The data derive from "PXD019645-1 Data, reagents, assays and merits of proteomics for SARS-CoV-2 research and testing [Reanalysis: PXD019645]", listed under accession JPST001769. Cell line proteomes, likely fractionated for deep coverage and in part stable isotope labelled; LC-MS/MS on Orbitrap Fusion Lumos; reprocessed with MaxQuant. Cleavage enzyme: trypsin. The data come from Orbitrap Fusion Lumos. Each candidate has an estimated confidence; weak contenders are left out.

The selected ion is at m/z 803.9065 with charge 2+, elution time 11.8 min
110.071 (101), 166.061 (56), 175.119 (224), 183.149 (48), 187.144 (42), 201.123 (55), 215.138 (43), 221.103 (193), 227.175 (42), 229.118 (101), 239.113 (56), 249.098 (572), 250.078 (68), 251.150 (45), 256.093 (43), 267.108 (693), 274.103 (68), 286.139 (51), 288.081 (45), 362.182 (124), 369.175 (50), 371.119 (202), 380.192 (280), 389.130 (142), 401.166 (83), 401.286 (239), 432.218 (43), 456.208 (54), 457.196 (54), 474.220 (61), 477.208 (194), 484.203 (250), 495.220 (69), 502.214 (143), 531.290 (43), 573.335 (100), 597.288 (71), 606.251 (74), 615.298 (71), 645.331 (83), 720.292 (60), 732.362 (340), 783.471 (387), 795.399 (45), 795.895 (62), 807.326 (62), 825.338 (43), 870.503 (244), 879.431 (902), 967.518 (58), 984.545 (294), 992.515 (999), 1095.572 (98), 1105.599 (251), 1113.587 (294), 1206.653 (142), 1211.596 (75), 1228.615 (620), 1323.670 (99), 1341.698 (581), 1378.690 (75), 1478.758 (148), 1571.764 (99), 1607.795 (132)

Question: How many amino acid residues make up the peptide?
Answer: Peptide length = 14 residues.

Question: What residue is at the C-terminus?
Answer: That is arginine (R).

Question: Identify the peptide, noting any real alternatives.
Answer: IDGDTIIFSNVQER, probability 0.99

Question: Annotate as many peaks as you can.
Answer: y1 at 175.12, a2 at 201.12, b2 at 229.12, int GDT-H2O at 256.09, int GDT at 274.10, b3 at 286.14, int DGD at 288.08, int DGDT at 389.13, b4 at 401.17, y3 at 432.22, a5 at 474.22, b5-H2O at 484.20, b5 at 502.21, y4 at 531.29, b6-H2O at 597.29, b6 at 615.30, y5 at 645.33, y6 at 732.36, parent-NH3 2+ at 795.40, parent-NH3 2+ isotope at 795.90, y7 at 879.43, y8 at 992.52, y9 at 1105.60, y10 at 1206.65, y12 at 1378.69